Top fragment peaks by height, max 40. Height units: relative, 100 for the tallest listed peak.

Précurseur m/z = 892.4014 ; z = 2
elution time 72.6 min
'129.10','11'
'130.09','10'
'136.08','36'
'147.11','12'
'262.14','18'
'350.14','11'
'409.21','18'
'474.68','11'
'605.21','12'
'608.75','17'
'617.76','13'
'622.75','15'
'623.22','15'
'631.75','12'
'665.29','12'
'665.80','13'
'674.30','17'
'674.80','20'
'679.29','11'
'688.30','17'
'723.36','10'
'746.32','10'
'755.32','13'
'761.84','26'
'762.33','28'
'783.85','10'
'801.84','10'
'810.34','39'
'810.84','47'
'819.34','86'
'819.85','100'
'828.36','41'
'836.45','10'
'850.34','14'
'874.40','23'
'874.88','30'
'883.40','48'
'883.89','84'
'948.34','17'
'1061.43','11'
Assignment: EGYFANIDINSLFDK with a calcium ion in place of two protons (+37.947 Da); the site is not settled (prob. 40%); another sequence or form (prob. 60%)
Neutral mass: 1782.788 Da
Ion assignments:
* 147.11 = y_1
* 262.14 = y_2
* 409.21 = y_3
* 723.36 = y_6
* 836.45 = y_7
* 350.14 = b_3
* 948.34 = b_8
* 1061.43 = b_9
* 129.10 = y_1-H2O
* 130.09 = y_1-NH3
* 883.40 = p-H2O^2
* 883.89 = p-NH3^2
* 136.08 = imm. Y

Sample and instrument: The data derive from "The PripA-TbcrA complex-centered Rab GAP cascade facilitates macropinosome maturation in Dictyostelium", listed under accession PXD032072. Taxonomy: Dictyostelium discoideum. Enzyme used for proteolysis: trypsin. MS/MS on Q Exactive, fragmentation by HCD.